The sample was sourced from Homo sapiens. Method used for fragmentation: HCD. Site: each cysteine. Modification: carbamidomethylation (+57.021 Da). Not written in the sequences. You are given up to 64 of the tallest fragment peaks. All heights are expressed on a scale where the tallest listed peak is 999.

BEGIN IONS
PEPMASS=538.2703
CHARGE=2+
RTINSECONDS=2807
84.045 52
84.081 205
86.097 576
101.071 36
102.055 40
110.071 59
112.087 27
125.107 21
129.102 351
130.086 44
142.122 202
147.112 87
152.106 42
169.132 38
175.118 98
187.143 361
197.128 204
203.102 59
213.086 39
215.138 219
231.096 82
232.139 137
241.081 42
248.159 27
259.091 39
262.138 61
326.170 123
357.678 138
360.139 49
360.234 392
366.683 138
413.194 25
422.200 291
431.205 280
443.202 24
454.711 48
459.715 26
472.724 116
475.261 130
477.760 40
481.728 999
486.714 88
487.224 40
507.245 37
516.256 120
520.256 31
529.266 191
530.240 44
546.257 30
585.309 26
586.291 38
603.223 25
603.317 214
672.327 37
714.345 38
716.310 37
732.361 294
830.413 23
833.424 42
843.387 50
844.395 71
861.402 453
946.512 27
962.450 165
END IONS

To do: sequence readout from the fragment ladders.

Precursor (2+) at m/z 538.2703: neutral mass 1074.526 Da.

Series: y; read from: C-terminus; start: water plus a proton (19.018):
y1 175.118: +156.100 = R
y2 232.139: +57.021 = G
y3 360.234: +128.095 = K
y4 475.261: +115.027 = D
y5 603.317: +128.056 = Q
y6 732.361: +129.044 = E
y7 861.402: +129.041 = E
y8 962.450: +101.048 = T
The gap from the last y ion to the whole peptide (MH+) is 113.08, which corresponds to L/I

Beginning at a proton (1.007), read the b ions from the N-terminus:
b2 215.138: +214.131 = perhaps L/I + T (order unknown)
b 716.310: +501.172 = an unresolved gap
b 844.395: +128.085 = K
Step from the last b ion to MH+ less water: 213.13 = perhaps G + R, or N + V (order unknown)

Match = ITEEQDKGR, mass (calc.) = 1074.531 Da. Telling L from I takes more than these masses.

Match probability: 0.99
Ion assignments: 175.12 [y1], 232.14 [y2], 360.23 [y3], 475.26 [y4], 603.32 [y5], 732.36 [y6], 366.68 [y6 2+], 861.40 [y7], 431.21 [y7 2+], 962.45 [y8], 481.73 [y8 2+], 215.14 [b2], 716.31 [b6], 844.40 [b7], 585.31 [y5-H2O], 586.29 [y5-NH3], 714.35 [y6-H2O], 357.68 [y6-H2O 2+], 843.39 [y7-H2O], 422.20 [y7-H2O 2+], 472.72 [y8-H2O 2+], 197.13 [b2-H2O], 326.17 [b3-H2O], 187.14 [a2], 529.27 [prec-H2O 2+], 203.10 [internal TE-CO], 213.09 [internal TE-H2O], 231.10 [internal TE], 241.08 [internal EE-H2O], 259.09 [internal EE], 360.14 [internal TEE], 84.05 [E-H2O immonium], 84.08 [K-NH3 immonium], 86.10 [L/I immonium], 101.07 [Q immonium], 102.06 [E immonium], 112.09 [R-NH3 immonium]